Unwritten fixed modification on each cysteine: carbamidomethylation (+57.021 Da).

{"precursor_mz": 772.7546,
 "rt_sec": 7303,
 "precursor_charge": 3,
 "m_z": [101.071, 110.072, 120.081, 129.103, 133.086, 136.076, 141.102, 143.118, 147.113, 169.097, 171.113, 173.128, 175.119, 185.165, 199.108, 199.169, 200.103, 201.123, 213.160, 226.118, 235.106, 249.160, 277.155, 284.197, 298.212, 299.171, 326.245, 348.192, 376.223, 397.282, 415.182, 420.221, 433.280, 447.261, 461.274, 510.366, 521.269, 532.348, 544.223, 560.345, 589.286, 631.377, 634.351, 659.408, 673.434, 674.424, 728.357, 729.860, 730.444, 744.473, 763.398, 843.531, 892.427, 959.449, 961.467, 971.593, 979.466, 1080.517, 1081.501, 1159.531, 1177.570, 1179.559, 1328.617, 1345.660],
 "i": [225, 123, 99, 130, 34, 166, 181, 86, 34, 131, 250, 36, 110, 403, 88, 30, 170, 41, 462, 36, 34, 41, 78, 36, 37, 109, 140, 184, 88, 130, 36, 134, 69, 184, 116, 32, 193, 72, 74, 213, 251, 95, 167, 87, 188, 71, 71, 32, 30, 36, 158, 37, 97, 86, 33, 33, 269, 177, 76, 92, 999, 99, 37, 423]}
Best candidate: VLLAYLVAQPAPTSEELTSASR
How sure: very high
Alternatives: none close
Modified residues: none | Mass error: +2.0 ppm | Bonds covered: 16 of 21 | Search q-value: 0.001 | Source protein: Alpha-2-macroglobulin (A2M, A0A8C0PDB0) | Location: 1213-1234 | Precursor neutral mass: 2315.242 Da
Peaks accounted for: 101.07 imm Q, 136.08 imm Y, 141.10 internal PA-CO, 143.12 internal VA-CO, 169.10 internal PA, 171.11 internal VA, 175.12 y1, 185.17 a2, 199.11 internal PT, 200.10 internal AQ, 213.16 b2, 226.12 internal QP, 235.11 internal AY, 249.16 internal YL-CO, 277.16 internal YL, 284.20 internal LVA, 298.21 internal LLA, 299.17 internal VAQ, 326.25 b3, 348.19 internal LAY, 376.22 internal YLV, 397.28 b4, 415.18 internal PTSE, 420.22 y4, 447.26 internal AYLV, 461.27 internal LLAY, 521.27 y5, 532.35 a5, 544.22 internal PTSEE, 560.35 b5, 589.29 y11++, 634.35 y6, 673.43 b6, 728.36 y14-H2O++, 763.40 y7, 843.53 b8, 892.43 y8, 961.47 y9-H2O, 971.59 b9, 979.47 y9, 1080.52 y10, 1177.57 y11, 1328.62 y13-NH3, 1345.66 y13

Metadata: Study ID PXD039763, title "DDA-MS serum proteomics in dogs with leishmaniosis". The sample was sourced from Canis lupus familiaris. Pooled serum digested with trypsin, optionally ProteoMiner-enriched or SCX-fractionated (100, 200, 400 mM NH4HCO3); iRT peptides added; nanoLC 120 min gradient, Q Exactive Plus DDA Top10. Sample details: material: serum; extract: SCX elution 100 mM NH4HCO3. Cleaved with trypsin.